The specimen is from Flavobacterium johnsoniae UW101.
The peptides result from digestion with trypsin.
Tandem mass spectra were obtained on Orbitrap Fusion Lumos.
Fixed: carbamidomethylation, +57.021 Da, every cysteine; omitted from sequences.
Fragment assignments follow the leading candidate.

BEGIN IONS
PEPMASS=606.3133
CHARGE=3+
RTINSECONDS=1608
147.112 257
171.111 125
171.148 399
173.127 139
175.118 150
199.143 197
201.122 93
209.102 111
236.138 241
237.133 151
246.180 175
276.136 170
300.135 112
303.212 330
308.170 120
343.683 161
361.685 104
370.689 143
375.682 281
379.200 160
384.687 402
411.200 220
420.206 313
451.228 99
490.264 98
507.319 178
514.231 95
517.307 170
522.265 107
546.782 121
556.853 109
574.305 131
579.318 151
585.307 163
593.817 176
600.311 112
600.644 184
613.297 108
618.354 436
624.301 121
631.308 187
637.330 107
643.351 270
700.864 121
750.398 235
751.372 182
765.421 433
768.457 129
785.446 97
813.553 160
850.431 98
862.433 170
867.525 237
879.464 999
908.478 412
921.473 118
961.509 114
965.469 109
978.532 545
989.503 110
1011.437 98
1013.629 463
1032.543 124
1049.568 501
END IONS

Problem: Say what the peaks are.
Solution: y1 = 147.112, y2 = 303.212, y4 = 517.307, y5 = 618.354, y6 = 765.421, y7 = 879.464, y8 = 978.532, y9 = 1049.568, y10^2+ = 593.817, y11^2+ = 643.351, y12^2+ = 700.864, y13^2+ = 750.398, b5 = 631.308, b6^2+ = 384.687, b7^2+ = 420.206, y7-17 = 862.433, y8-17 = 961.509, y9-17 = 1032.543, y10-17^2+ = 585.307, b2-18 = 300.135, b4-18 = 514.231, b5-18 = 613.297, b6-18^2+ = 375.682, b7-18^2+ = 411.200, p-18^3+ = 600.311, p-17^3+ = 600.644, internal-AV = 171.111, internal-TV-28 = 173.127, internal-TV = 201.122, internal-HA = 209.102, internal-VH = 237.133, internal-VHA = 308.170, internal-VDVH = 451.228

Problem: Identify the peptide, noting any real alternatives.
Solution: (+42.01)-M(+15.99)KVDVHAVNFTVDRK
Posterior probability: 99%

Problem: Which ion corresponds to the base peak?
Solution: You are looking at y7 at m/z 879.464, which corresponds to the last 7 residues (NFTVDRK), charge 1+.

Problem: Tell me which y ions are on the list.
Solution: y1, y2, y4, y5, y6, y7, y8, y9, y10, y11, y12 and y13.